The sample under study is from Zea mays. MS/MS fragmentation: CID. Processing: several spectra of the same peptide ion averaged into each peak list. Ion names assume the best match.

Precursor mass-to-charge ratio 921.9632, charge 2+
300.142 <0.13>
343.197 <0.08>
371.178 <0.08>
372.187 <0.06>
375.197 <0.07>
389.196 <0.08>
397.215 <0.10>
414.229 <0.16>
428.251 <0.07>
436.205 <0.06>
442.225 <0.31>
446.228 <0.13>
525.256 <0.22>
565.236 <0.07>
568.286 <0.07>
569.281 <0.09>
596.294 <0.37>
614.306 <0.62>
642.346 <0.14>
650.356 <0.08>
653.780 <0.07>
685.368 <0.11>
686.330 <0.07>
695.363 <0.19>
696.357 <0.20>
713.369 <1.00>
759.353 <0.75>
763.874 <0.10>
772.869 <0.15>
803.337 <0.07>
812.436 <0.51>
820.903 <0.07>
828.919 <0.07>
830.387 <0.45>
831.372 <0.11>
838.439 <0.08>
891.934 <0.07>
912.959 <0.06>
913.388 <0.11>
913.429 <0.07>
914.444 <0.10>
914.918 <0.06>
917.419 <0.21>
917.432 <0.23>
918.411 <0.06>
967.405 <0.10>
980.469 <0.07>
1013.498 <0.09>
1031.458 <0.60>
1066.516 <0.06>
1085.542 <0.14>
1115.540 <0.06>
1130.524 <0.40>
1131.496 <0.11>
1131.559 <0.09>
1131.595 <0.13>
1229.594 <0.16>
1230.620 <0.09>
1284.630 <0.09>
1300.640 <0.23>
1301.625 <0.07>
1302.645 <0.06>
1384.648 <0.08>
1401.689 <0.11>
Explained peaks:
ion	m/z
y3	375.197
y4	446.228
y7	759.353
y8	830.387
y9	917.432
y10	1031.458
y11	1130.524
y12	1229.594
y13	1300.640
y14	1401.689
y17(2+)	828.919
b4	371.178
b5	442.225
b7	614.306
b8	713.369
b9	812.436
b11	1013.498
y14-NH3	1384.648
y16-NH3(2+)	763.874
b6-H2O	525.256
b7-H2O	596.294
b8-H2O	695.363
b12-H2O	1066.516
a4	343.197
a5	414.229
a8	685.368
precursor-H2O(2+)	912.959
precursor-NH3(2+)	913.429
internal VNSA	372.187
y13+i	1301.625
y13+2i	1302.645
Hits:
#1 ADLAATAVVNSAPTDAAER	very high
PTMs: none; Intensity explained: 70%